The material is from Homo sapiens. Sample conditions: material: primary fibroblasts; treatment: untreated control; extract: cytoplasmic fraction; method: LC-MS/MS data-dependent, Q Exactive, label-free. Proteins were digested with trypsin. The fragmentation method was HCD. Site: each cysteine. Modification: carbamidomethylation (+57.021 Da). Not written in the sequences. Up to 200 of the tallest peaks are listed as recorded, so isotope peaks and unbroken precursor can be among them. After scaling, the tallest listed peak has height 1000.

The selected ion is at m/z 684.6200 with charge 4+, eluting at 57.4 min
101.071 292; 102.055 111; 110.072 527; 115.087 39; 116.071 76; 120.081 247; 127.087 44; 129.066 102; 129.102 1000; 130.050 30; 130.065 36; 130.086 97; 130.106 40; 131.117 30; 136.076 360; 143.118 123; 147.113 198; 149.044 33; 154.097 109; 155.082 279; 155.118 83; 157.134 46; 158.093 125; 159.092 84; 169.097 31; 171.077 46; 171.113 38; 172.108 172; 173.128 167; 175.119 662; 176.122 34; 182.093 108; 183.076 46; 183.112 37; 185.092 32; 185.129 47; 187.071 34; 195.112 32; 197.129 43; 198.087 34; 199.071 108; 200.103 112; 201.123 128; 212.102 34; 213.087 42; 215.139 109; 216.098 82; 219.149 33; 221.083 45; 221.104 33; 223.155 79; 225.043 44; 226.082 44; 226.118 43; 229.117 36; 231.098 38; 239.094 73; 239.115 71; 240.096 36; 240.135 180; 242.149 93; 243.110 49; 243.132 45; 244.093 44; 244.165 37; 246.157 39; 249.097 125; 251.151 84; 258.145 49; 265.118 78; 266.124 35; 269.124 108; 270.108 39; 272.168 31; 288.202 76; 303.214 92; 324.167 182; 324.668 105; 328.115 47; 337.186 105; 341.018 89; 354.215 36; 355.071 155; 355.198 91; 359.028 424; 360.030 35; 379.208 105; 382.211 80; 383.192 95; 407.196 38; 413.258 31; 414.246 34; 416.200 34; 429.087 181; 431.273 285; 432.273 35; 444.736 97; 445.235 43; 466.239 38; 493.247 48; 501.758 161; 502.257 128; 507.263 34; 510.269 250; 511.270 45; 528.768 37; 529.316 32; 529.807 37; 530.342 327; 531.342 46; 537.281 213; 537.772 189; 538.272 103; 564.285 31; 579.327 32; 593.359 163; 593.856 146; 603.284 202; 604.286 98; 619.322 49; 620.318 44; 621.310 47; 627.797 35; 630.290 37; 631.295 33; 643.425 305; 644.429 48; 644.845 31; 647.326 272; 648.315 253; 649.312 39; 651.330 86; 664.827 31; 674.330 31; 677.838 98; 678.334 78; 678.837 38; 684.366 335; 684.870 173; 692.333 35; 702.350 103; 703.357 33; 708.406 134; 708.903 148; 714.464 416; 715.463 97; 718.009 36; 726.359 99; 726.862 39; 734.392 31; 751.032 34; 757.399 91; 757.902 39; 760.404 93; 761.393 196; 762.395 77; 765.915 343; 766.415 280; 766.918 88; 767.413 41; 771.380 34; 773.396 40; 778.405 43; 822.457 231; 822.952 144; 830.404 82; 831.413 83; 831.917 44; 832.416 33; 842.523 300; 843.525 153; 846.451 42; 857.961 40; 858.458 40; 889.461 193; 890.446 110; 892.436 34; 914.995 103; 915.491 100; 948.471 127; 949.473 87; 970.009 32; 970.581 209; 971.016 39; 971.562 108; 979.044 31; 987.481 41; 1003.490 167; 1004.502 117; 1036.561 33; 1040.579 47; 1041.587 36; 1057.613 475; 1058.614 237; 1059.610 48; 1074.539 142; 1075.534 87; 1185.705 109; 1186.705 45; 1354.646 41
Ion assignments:
- 101.071: a1
- 102.055: immonium E
- 110.072: immonium H
- 157.134: int AI-CO
- 158.093: y1-NH3
- 172.108: a2
- 173.128: int SI-CO
- 175.119: y1
- 176.122: y1 M+1
- 182.093: b2-H2O
- 183.076: b2-NH3
- 183.112: int SI-H2O
- 185.129: int AI
- 198.087: int SQ-H2O
- 200.103: b2
- 201.123: int SI
- 213.087: int TE-H2O
- 216.098: int SQ
- 223.155: int HI-CO
- 229.117: int ID
- 231.098: int TE
- 240.135: int EK-H2O
- 242.149: int IQ
- 243.110: int QN
- 251.151: int HI
- 258.145: int EK
- 266.124: int QH
- 269.124: b3-H2O
- 270.108: b3-NH3
- 303.214: y2
- 324.167: b6-H2O^2
- 324.668: b6-H2O^2 M+1
- 379.208: int IQH
- 382.211: b4-H2O
- 383.192: b4-NH3
- 414.246: y3-NH3
- 431.273: y3
- 432.273: y3 M+1
- 444.736: b8-H2O^2
- 445.235: b8-H2O^2 M+1
- 466.239: int SIQH
- 501.758: b9-H2O^2
- 502.257: b9-H2O^2 M+1
- 510.269: b5-H2O
- 511.270: b5-H2O M+1
- 530.342: y4
- 531.342: y4 M+1
- 537.281: b10-H2O^2
- 537.772: b10-NH3^2
- 538.272: b10-NH3^2 M+1
- 593.359: y10^2
- 593.856: y10^2 M+1
- 643.425: y5
- 644.429: y5 M+1
- 647.326: b6-H2O
- 648.315: b6-NH3
- 651.330: b12-H2O^2
- 684.366: prec^4
- 702.350: b13-NH3^2
- 708.406: y12^2
- 708.903: y12^2 M+1
- 714.464: y6
- 715.463: y6 M+1
- 757.399: y13-NH3^2
- 757.902: y13-NH3^2 M+1
- 760.404: b7-H2O
- 761.393: b7-NH3
- 762.395: b7-NH3 M+1
- 765.915: y13^2
- 766.415: y13^2 M+1
- 766.918: y13^2 M+2
- 767.413: y13^2 M+3
- 822.457: y14^2
- 822.952: y14^2 M+1
- 842.523: y7
- 843.525: y7 M+1
- 889.461: b8-NH3
- 914.995: y16^2
- 915.491: y16^2 M+1
- 970.581: y8
- 1003.490: b9-NH3
- 1004.502: b9-NH3 M+1
- 1040.579: y9-NH3
- 1041.587: y9-NH3 M+1
- 1057.613: y9
- 1058.614: y9 M+1
- 1059.610: y9 M+2
- 1074.539: b10-NH3
- 1075.534: b10-NH3 M+1
- 1185.705: y10
- 1186.705: y10 M+1
Possible peptides:
1. QASIQHIQNAIDTEKSQQALVQKR at M+1, fairly high
Molecular formula: C115H196N38O39
Cleavages seen: 15 of 23
Protein: ATP synthase peripheral stalk subunit b, mitochondrial (ATP5PB, P24539)
Protein positions: 140-163
Species: Homo sapiens
Order not fixed by the main ion series: Q1-A2, S3-Q8, N9-A10, T13-E14